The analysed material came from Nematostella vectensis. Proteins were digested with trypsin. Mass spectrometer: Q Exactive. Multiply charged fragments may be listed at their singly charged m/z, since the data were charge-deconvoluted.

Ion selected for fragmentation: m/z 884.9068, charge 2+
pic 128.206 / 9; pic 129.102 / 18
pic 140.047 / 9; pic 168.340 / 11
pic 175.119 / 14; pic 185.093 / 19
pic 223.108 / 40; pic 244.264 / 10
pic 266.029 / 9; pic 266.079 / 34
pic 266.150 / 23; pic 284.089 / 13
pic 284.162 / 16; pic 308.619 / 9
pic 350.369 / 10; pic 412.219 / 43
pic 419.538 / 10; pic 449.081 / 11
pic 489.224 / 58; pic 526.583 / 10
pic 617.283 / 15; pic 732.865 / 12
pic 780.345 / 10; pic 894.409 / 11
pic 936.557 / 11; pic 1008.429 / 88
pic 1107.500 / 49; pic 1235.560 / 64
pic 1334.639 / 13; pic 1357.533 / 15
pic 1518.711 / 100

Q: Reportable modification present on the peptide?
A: Yep: carbamidomethylation on C14.

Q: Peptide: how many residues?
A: 15 amino acid residues.

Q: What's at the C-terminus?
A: The residue is arginine (R).

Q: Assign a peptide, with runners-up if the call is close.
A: SYPSVQVNNYQGPC(+57.02)R
Match confidence: almost certain, 99%
Other possibilities: none

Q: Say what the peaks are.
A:
y1+	175.119
y4+	489.224
y5+	617.283
y6+	780.345
y8+	1008.429
y9+	1107.500
y10+	1235.560
y11+	1334.639
y13+	1518.711
a2+	223.108
internal-PS	185.093
internal-PSV-H2O	266.150
internal-PSV	284.162
internal-PSVQ	412.219

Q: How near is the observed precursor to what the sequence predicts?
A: The expected m/z is 884.9072, making the error -0.5 ppm.

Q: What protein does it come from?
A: RHD domain-containing protein (NEMVEDRAFT_v1g174238, A7STR4), residues 86 to 100 (other genes whose proteins hold it: 3).

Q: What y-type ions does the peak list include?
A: y1, y4, y5, y6, y8, y9, y10, y11 and y13.

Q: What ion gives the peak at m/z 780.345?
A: The signal at m/z 780.345 is annotated y6+: the last 6 residues (YQGPCR), charge 1+.